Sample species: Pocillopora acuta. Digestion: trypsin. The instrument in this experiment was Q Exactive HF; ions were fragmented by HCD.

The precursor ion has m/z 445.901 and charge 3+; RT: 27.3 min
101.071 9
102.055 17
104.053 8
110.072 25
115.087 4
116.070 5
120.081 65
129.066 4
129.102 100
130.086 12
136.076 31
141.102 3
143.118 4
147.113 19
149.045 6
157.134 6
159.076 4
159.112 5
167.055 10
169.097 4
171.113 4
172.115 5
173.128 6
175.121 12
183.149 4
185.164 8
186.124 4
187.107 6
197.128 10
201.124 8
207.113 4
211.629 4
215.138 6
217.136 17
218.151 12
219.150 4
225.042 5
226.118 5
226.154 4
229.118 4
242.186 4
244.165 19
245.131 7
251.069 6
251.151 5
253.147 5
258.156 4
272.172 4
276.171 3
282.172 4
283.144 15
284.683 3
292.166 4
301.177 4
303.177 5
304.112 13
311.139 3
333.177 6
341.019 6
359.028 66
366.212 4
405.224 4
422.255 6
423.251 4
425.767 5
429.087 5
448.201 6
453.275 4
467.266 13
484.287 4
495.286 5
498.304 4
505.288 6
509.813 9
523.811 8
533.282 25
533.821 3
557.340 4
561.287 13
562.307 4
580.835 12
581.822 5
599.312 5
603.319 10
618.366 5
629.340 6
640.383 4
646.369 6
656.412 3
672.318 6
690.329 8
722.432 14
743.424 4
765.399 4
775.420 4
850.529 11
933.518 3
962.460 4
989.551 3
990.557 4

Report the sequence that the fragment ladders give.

The uncharged mass of the precursor at m/z 445.901 (3+) is 1334.681 Da.

From the C-terminus, the y series, with water plus one proton (19.018) as its origin:
y1 147.113: +128.095 = K
y2 218.151: +71.038 = A
y3 333.177: +115.026 = D
y4 448.201: +115.024 = D
y5 561.287: +113.086 = L/I
y6 690.329: +129.042 = E
Subtract the last y ion from the whole peptide (MH+): 645.36 = an open gap

b-ion series, N-terminus onward, starting at 1.007 (a proton):
b2 258.156: +257.149 = a gap consistent with E + K, or R + T
b3 405.224: +147.068 = F
b4 533.282: +128.058 = Q
b5 646.369: +113.087 = L/I

Partial sequence: {257.149}FQLELDDAK. Each L may be isoleucine.

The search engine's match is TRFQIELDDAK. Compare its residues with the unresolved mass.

- TR: calculated 257.149, observed 257.149
Calculated mass 1334.683 Da; observed 1334.681 Da.

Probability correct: 99%
Explained peaks: Q immonium (101.071); E immonium (102.055); F immonium (120.081); y1-H2O (129.102); y1-NH3 (130.086); y1 (147.113); y2-NH3 (201.124); y2 (218.151); b2 (258.156); y3 (333.177); b3 (405.224); y4 (448.201); a4 (505.288); b4 (533.282); y5 (561.287); b5-NH3 (629.340); b5 (646.369); y6-H2O (672.318); y6 (690.329)